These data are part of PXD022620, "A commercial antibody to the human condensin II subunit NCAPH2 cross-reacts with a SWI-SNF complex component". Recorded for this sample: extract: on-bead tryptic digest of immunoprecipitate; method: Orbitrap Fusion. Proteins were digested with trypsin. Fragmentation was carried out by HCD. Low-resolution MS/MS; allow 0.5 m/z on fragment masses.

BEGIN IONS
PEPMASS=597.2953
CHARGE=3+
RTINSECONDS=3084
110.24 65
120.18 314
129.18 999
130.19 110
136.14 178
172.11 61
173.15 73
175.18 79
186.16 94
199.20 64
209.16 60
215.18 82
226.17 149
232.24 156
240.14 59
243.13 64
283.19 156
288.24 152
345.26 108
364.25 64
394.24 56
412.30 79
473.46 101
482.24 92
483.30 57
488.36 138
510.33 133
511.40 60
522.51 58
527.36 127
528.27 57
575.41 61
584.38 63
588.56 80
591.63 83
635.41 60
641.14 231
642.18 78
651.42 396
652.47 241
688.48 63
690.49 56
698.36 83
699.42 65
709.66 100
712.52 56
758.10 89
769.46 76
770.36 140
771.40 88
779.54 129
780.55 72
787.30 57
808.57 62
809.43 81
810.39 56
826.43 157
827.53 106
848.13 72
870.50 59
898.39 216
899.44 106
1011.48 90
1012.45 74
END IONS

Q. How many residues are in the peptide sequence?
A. The peptide is 14 residues long.

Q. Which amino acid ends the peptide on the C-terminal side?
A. R = arginine.

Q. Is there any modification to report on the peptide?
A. Yes. Modification entry: cyclisation to pyroglutamate on the N-terminus.

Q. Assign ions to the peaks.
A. 110.24 = Imm-H, 120.18 = Imm-F, 136.14 = Imm-Y, 175.18 = y1+, 226.17 = b2+, 288.24 = y2+, 345.26 = a3+, 473.46 = y11+++, 482.24 = a4+, 488.36 = y4+, 510.33 = b4+, 511.40 = b4+ isotope, 575.41 = y9++, 591.63 = precursor-H2O+++, 641.14 = y10++, 651.42 = y5+, 709.66 = y11++, 770.36 = b6+, 771.40 = b6+ isotope, 779.54 = y6+, 780.55 = y6+ isotope, 808.57 = b13++, 898.39 = b7+, 899.44 = b7+ isotope, 1011.48 = b8+, 1012.45 = b8+ isotope

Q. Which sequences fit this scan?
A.
  [Gln->pyro-Glu]-QNFHMEQLKYAELR, probability 99%

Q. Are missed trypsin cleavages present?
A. The peptide has 1, after K9.

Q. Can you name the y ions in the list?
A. y1, y2, y4, y5, y6, y9, y10 and y11.

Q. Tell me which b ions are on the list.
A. b2, b4, b6, b7, b8 and b13.

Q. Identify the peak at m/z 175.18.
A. m/z 175.18 is assigned as y1+, that is, the last residue (R), charge 1+.